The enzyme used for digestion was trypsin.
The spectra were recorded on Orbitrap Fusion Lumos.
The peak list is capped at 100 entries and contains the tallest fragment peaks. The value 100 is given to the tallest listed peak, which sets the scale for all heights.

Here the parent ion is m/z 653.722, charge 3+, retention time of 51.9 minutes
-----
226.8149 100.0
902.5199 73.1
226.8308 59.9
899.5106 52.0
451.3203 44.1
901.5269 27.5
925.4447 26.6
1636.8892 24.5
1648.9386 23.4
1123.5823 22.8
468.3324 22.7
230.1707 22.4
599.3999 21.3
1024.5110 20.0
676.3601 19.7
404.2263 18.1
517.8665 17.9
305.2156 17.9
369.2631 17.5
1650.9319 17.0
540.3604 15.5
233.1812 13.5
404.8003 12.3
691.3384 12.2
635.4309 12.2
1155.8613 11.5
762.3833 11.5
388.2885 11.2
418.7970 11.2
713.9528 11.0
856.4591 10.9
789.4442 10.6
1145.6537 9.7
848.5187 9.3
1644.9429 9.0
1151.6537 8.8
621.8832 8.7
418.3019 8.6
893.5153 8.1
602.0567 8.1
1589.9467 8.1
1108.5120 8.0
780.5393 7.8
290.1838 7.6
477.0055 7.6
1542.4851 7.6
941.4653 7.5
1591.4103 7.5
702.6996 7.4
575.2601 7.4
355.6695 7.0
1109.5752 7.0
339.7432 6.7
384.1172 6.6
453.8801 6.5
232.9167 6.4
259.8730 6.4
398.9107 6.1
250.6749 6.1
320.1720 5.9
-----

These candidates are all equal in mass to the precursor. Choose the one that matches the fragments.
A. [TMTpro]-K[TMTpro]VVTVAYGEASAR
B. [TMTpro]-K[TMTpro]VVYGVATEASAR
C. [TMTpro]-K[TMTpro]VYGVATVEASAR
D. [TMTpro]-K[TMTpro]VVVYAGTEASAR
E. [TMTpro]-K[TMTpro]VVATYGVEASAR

It's D: [TMTpro]-K[TMTpro]VVVYAGTEASAR. The number of matched b and y ions is 7 for A, 7 for B, 5 for C, 12 for D and 7 for E.

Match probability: 99%
Peak annotations:
  305.2156 tag ion
  369.2631 b1²⁺
  404.2263 y4
  418.7970 b2²⁺
  468.3324 b3²⁺
  517.8665 b4²⁺
  599.3999 b5²⁺
  691.3384 y7
  713.9528 b8²⁺
  762.3833 y8
  925.4447 y9
  1024.5110 y10
  1123.5823 y11